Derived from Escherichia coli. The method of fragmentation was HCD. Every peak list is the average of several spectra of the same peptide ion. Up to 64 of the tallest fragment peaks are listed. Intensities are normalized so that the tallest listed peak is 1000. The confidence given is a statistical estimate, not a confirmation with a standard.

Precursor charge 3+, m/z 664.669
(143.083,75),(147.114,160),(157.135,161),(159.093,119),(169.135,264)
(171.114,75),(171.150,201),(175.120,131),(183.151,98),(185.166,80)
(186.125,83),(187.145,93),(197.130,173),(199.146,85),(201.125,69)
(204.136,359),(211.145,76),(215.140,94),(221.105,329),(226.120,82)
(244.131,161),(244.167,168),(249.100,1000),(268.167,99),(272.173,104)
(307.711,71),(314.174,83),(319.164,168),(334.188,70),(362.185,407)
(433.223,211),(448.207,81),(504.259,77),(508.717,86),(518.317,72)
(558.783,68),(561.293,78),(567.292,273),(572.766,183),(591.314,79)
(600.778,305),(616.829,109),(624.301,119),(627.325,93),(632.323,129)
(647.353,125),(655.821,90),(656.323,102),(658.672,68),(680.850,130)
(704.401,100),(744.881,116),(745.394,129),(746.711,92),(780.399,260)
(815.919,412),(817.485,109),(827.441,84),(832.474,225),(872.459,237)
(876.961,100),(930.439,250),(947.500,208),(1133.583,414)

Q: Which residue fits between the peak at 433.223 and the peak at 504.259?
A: The separation is 71.036, consistent with alanine (A) at residue mass 71.037.

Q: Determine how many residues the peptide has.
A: The peptide is 18 residues long.

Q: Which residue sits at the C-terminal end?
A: Lysine [K].

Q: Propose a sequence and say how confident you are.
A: Q[Gln->pyro-Glu]HLAAQSDRWALALEDGK (99%)

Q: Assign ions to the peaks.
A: 147.11 y1 | 204.14 y2 | 319.16 y3 | 448.21 y4 | 561.29 y5 | 744.88 y13^2+ | 780.40 y14^2+ | 815.92 y15^2+ | 872.46 y16^2+ | 249.10 b2 | 362.19 b3 | 433.22 b4 | 504.26 b5 | 632.32 b6 | 624.30 b11^2+ | 680.85 b12^2+ | 186.13 y2-H2O | 221.11 a2 | 334.19 a3 | 658.67 prec-H2O^3+ | 143.08 internal AA | 314.17 internal ALE | 159.09 immonium W | 745.39 y13^2+ 13C

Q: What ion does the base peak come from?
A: The peak at m/z 249.100 is assigned to b2, which represents the first 2 residues (QH), charge 1+.

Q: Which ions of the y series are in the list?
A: y1, y2, y3, y4, y5, y13, y14, y15 and y16.

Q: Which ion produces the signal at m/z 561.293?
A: mz=561.293; ion=y5; description=the last 5 residues (LEDGK), charge 1+

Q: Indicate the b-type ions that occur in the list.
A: b2, b3, b4, b5, b6, b11 and b12.